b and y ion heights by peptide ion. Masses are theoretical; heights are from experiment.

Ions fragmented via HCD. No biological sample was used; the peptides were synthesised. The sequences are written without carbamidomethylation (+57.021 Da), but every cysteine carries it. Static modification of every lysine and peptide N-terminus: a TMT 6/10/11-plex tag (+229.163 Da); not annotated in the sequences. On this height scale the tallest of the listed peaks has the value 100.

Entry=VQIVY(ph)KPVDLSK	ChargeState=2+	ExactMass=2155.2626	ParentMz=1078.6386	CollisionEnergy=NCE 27
                 MZ RelativeIntensity %          annotation
            329.239                  30                 b1+
            376.276                  15                 y1+
            457.297                  20                 b2+
            463.308                  11                 y2+
            570.381                  28                 b3+
            576.392                 100                 y3+
            669.450                  22                 b4+
            691.419                  26                 y4+
            790.946                  18                b9++
            847.488                   8               b10++
            850.494                   6               y10++
            887.540                  36                 y6+
            912.479                   9                 b5+
            914.523                  14               y11++
           1244.798                   9                 y7+
           1269.737                  33                 b6+
           1465.858                  12                 b8+
           1487.828                  11                 y8+
           1580.885                  42                 b9+
           1586.896                  11                 y9+
           1828.039                   6                y11+

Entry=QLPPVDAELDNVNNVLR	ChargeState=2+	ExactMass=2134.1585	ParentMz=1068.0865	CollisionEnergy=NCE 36
                 MZ RelativeIntensity %          annotation
            175.119                   6                 y1+
            358.229                 100                 b1+
            471.313                  79                 b2+
            501.314                   2                 y4+
            568.366                   2                 b3+
            764.487                   6                 b5+
            784.407                   5               y14++
            828.469                  31                 y7+
            832.934                  33               y15++
            879.514                   9                 b6+
            943.496                   5                 y8+
           1056.580                   7                 y9+
           1079.593                   2                 b8+
           1185.622                   2                y10+
           1256.659                  33                y11+
           1307.704                   6                b10+
           1371.686                   7                y12+
           1470.755                   2                y13+
           1567.807                  16                y14+
           1664.860                  64                y15+
           1777.944                  10                y16+

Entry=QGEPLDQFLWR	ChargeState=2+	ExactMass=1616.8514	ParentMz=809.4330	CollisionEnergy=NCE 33
                 MZ RelativeIntensity %          annotation
            175.119                  46                 y1+
            358.229                  51                 b1+
            361.198                  10                 y2+
            415.250                  16                 b2+
            474.282                   5                 y3+
            544.293                 100                 b3+
            621.351                   5                 y4+
            641.346                   3                 b4+
            749.409                  98                 y5+
            754.430                  15                 b5+
            864.436                   5                 y6+
            869.457                  66                 b6+
            977.520                   2                 y7+
            997.515                  16                 b7+
           1074.573                  35                 y8+
           1144.584                  10                 b8+
           1257.668                   9                 b9+
           1260.637                  12                y10+

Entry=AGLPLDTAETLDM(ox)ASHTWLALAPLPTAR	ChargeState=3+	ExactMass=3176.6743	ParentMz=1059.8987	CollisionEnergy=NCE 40
                 MZ RelativeIntensity %          annotation
            175.119                  22                 y1+
            246.156                   5                 y2+
            301.207                  16                 b1+
            347.204                   2                 y3+
            358.229                  48                 b2+
            444.257                  24                 y4+
            471.313                 100                 b3+
            557.341                   3                 y5+
            568.366                   5                 b4+
            654.393                  46                 y6+
            655.385                  15               y12++
            681.450                  20                 b5+
            725.430                  33                 y7+
            796.477                  58                 b6+
            838.515                  25                 y8+
            897.524                  20                 b7+
            909.552                  48                 y9+
            968.561                  19                 b8+
            985.491                   2               b17++
           1022.636                  36                y10+
           1078.530                   2               b18++
           1097.604                  21                 b9+
           1198.652                  14                b10+
           1208.715                  49                y11+
           1309.763                  42                y12+
           1311.736                  12                b11+
           1426.763                  16                b12+
           1446.822                  13                y13+
           1533.854                  10                y14+
           1604.891                   5                y15+

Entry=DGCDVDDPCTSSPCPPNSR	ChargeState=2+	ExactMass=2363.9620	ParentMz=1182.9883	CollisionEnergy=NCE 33
                 MZ RelativeIntensity %          annotation
            175.119                   3                 y1+
            262.151                   2                 y2+
            345.197                  18                 b1+
            402.219                   3                 b2+
            473.247                   3                 y4+
            562.249                   5                 b3+
            570.299                  18                 y5+
            677.276                  37                 b4+
            730.330                   1                 y6+
            776.345                   7                 b5+
            827.383                  13                 y7+
            891.372                  30                 b6+
            914.415                   6                 y8+
           1001.447                   6                 y9+
           1006.398                  82                 b7+
           1102.495                   4                y10+
           1262.525                   2                y11+
           1263.482                   3                 b9+
           1359.578                 100                y12+
           1364.530                   1                b10+
           1451.562                   2                b11+
           1474.605                  13                y13+
           1538.594                   2                b12+
           1589.632                   4                y14+
           1688.700                   4                y15+
           1795.677                   2                b14+

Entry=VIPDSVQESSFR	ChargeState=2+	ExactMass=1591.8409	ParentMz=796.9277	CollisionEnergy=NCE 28
                 MZ RelativeIntensity %          annotation
            175.119                  14                 y1+
            322.187                   3                 y2+
            329.239                  69                 b1+
            409.219                   3                 y3+
            442.323                 100                 b2+
            496.251                  24                 y4+
            632.812                   4               y11++
            654.402                  41                 b4+
            741.434                   5                 b5+
            840.503                  10                 b6+
            939.453                  51                 y8+
            968.561                   6                 b7+
           1054.480                   4                 y9+
           1097.604                  13                 b8+
           1151.533                  82                y10+
           1264.617                  33                y11+
           1271.668                   4                b10+

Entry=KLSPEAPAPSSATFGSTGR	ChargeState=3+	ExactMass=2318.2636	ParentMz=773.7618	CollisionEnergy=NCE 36
                 MZ RelativeIntensity %          annotation
            175.119                   5                 y1+
            232.140                   2                 y2+
            294.218                   6                b1++
            333.188                   2                 y3+
            350.760                   9                b2++
            394.276                  35                b3++
            420.220                   2                 y4+
            442.802                   2                b4++
            477.242                  10                 y5+
            507.323                 100                b5++
            534.259                  14               y11++
            542.842                  70                b6++
            569.778                   1               y12++
            587.428                  14                 b1+
            591.368                  23                b7++
            624.310                  11                 y6+
            626.887                  29                b8++
            700.512                  10                 b2+
            718.929                   2               b10++
            725.358                  14                 y7+
            762.445                   1               b11++
            787.544                  16                 b3+
            796.395                  10                 y8+
            883.427                  17                 y9+
            970.459                  24                y10+
           1013.640                  22                 b5+
           1067.512                  62                y11+
           1084.677                  20                 b6+
           1138.549                  16                y12+
           1181.729                   1                 b7+
           1235.601                  33                y13+
           1252.767                   6                 b8+
           1306.639                   7                y14+
           1435.681                   2                y15+
           1532.734                   6                y16+
           1619.766                   2                y17+

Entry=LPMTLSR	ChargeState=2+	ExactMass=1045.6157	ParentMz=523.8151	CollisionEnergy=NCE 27
                 MZ RelativeIntensity %          annotation
            175.119                  32                 y1+
            262.151                   2                 y2+
            343.254                  95                 b1+
            352.692                   2                y6++
            375.235                   2                 y3+
            476.283                   2                 y4+
            571.348                   6                 b3+
            672.395                  15                 b4+
            704.376                 100                 y6+
            785.479                  16                 b5+
            872.511                  14                 b6+

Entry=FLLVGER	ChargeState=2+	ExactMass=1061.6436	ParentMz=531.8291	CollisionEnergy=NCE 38
                 MZ RelativeIntensity %          annotation
            175.119                 100                 y1+
            304.162                   3                 y2+
            361.183                   9                 y3+
            377.239                  39                 b1+
            460.251                  11                 y4+
            490.323                  51                 b2+
            573.336                  15                 y5+
            603.407                  71                 b3+
            686.420                  21                 y6+
            702.475                  26                 b4+
            759.497                  20                 b5+
            888.539                  15                 b6+